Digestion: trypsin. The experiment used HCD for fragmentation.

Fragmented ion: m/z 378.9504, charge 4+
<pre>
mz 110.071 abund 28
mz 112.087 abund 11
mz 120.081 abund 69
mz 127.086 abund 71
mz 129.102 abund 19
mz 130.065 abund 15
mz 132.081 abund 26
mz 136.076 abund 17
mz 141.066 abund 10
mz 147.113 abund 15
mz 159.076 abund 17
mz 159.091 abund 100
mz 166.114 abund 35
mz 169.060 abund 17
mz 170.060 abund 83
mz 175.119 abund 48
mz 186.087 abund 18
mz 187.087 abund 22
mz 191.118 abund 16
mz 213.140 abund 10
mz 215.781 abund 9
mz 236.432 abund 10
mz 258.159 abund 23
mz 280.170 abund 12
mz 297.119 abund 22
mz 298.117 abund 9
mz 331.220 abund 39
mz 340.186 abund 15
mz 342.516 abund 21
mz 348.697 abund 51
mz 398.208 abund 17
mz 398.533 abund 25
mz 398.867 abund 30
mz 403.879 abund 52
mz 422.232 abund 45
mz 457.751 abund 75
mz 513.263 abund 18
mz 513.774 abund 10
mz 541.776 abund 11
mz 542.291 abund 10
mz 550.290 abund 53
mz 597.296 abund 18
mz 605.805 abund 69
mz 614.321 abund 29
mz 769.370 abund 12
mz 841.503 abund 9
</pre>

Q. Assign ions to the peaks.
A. 110.071 Imm-H, 112.087 Imm-R-NH3, 120.081 Imm-F, 159.091 Imm-W, 166.114 y2++, 175.119 y1, 186.087 int QG, 258.159 a2, 280.170 y4++, 331.220 y2, 340.186 y5-NH3++, 348.697 y5++, 422.232 y6++, 457.751 y7++, 513.263 y8-NH3++, 541.776 y9-NH3++, 550.290 y9++, 605.805 y10-NH3++, 614.321 y10++

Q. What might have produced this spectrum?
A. VWQGQAFHLDRR
ID confidence: 99%

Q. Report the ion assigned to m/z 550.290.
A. Ion: y9++. m/z: 550.290. Corresponds to the last 9 residues (GQAFHLDRR), charge 2+.

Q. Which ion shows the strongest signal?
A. It is Imm-W at m/z 159.091: the immonium ion of tryptophan.